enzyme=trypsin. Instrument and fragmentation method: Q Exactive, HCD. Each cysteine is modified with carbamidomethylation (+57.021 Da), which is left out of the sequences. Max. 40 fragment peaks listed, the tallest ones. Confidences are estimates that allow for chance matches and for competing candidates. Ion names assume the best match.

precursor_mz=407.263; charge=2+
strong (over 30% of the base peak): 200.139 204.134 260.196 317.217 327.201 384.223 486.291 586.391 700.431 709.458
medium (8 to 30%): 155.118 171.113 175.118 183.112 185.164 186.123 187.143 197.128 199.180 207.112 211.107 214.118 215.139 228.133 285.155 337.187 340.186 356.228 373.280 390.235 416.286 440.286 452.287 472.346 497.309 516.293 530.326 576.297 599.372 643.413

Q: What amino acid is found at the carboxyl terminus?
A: Lysine, written K.

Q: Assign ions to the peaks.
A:
y2	204.134
y3	317.217
y4	416.286
y5	530.326
y6	643.413
y7	700.431
b2	171.113
b5	497.309
y2-18	186.123
internal GLN	285.155
internal LNV	327.201
internal GLNV	384.223
internal LNVI	440.286

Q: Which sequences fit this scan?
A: LGLNVIGK (very high, 99%)

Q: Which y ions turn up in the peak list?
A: y2, y3, y4, y5, y6 and y7.

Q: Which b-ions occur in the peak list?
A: b2 and b5.